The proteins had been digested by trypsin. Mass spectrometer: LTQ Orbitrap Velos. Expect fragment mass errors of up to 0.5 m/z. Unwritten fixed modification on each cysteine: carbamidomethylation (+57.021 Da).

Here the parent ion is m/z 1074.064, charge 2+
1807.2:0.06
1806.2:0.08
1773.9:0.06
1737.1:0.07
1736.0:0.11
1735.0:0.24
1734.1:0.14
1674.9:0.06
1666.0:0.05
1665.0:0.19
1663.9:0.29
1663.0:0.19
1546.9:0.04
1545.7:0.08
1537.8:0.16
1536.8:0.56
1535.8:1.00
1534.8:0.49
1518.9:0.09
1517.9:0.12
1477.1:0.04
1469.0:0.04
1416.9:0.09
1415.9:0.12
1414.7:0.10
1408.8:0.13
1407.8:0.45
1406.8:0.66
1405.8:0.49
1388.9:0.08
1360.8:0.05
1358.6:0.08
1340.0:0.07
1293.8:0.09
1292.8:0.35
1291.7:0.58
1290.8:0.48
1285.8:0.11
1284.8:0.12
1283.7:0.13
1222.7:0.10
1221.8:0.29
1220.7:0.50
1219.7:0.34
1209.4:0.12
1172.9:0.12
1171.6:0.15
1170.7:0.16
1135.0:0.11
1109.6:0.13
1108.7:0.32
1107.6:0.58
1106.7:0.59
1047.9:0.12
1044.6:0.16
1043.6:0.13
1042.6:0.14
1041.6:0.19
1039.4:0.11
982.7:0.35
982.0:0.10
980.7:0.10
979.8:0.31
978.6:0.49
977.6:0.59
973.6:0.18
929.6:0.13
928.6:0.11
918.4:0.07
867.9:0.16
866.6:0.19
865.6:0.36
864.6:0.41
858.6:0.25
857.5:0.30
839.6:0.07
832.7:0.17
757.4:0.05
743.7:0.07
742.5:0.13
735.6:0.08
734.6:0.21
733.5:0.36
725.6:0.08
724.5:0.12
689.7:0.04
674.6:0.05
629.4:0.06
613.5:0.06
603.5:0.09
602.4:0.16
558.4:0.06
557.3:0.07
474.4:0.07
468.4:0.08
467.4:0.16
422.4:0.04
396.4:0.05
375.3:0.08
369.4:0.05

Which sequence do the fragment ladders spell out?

Precursor m/z 1074.064, charge 2+, neutral mass 2146.113 Da.

The y-ion series, read from the C-terminus, with a start of 19.018 (water plus a proton):
y 375.3: +356.3 = a gap that this step does not resolve
y 474.4: +99.1 = V
y 602.4: +128.0 = K/Q
y 733.5: +131.1 = M
y 864.6: +131.1 = M
y 977.6: +113.0 = L/I
y 1106.7: +129.1 = E
y 1219.7: +113.0 = L/I
y 1290.8: +71.1 = A
y 1405.8: +115.0 = D
y 1534.8: +129.0 = E
y 1663.0: +128.2 = K/Q
y 1734.1: +71.1 = A
Gap from the last y ion to MH+: 413.0 = a gap that this step does not resolve

Reading the b ions from the N-terminus, with a proton (1.007) as the start:
b 613.5: +612.5 = a gap that this step does not resolve
b 742.5: +129.0 = E
b 857.5: +115.0 = D
b 928.6: +71.1 = A
b 1041.6: +113.0 = L/I
b 1170.7: +129.1 = E
b 1283.7: +113.0 = L/I
b 1414.7: +131.0 = M
b 1545.7: +131.0 = M

Reading, N- to C-terminus: {413.0}A(K/Q)EDALELMM(K/Q)V{356.3} (unresolved stretches are given as masses). Each L may be isoleucine.

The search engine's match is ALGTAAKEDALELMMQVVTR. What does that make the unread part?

ALGTA accounts for the 413.0 gap (calc. 413.227).
VTR accounts for the 356.3 gap (calc. 356.217).
The peptide's calculated mass is 2146.113 Da.

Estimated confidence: 0.99
Ions assigned:
ion	m/z
y(3)+	375.3
y(4)+	474.4
y(5)+	602.4
y(6)+	733.5
y(7)+	864.6
y(8)+	977.6
y(9)+	1106.7
y(10)+	1219.7
y(11)+	1290.8
y(12)+	1405.8
y(13)+	1534.8
y(14)+	1663.0
y(15)+	1734.1
b(7)+	613.5
b(8)+	742.5
b(9)+	857.5
b(10)+	928.6
b(11)+	1041.6
b(12)+	1170.7
b(13)+	1283.7
b(14)+	1414.7
b(15)+	1545.7
b(5)-H2O+	396.4
b(6)-H2O+	467.4
b(8)-H2O+	724.5
b(9)-H2O+	839.6
a(15)+ or y(13)-NH3+	1517.9
y(6)+ M+1	734.6
b(8)+ M+1	743.7
b(11)+ M+1	1042.6
b(13)+ M+1	1284.8